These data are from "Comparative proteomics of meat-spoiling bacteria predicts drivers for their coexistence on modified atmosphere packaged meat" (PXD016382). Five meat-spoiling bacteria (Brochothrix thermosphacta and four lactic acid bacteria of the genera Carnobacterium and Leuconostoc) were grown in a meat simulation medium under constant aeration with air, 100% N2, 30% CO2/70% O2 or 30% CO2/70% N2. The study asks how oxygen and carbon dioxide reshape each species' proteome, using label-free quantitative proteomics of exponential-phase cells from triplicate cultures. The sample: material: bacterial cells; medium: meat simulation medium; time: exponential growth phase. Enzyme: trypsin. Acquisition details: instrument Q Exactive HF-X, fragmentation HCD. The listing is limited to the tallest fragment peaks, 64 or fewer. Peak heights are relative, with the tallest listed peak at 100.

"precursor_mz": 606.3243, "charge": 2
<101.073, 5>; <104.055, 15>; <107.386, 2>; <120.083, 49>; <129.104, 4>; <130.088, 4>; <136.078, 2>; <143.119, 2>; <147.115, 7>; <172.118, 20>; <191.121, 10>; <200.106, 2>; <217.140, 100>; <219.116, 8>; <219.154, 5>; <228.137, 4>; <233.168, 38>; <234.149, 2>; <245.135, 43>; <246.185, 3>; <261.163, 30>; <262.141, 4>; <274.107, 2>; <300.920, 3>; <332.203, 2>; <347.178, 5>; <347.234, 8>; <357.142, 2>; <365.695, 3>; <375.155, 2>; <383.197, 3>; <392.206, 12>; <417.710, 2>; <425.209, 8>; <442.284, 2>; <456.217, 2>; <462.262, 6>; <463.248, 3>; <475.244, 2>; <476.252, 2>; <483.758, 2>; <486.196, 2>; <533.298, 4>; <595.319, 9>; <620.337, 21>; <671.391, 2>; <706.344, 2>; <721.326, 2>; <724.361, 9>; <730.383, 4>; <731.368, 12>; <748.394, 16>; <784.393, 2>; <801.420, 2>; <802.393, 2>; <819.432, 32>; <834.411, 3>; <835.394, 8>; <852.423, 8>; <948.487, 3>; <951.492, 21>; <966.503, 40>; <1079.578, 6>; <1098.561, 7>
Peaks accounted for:
ion	m/z
y1	147.12
y2	262.14
y3	425.21
y5	595.32
y6	724.36
y7	852.42
y8	951.49
y8++	476.25
y9	1098.56
b2	261.16
y1-H2O	129.10
y1-NH3	130.09
y6-H2O	706.34
y7-H2O	834.41
y7-NH3	835.39
y7-H2O++	417.71
a2	233.17
immonium Q	101.07
immonium F	120.08
immonium Y	136.08
First choice: IFVQEGIYDK (confidence 90%)
PTMs: none | Formula: C57H86N12O17 | Mass error: +8.8 ppm | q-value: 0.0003 | Source protein: Putative aldehyde dehydrogenase AldA (BTBSAS_90104, A0A1D2JTI4) | Residues: 292-301 | Neutral mass: 1210.634 Da
Likely co-fragmented peptide: MLFAQSADTVK (2+), giving b2 245.14, y2 246.19, y3 347.23, b3 392.21, y4 462.26, y5 533.30, y6 620.34, y7 748.39, y8 819.43, y9 966.50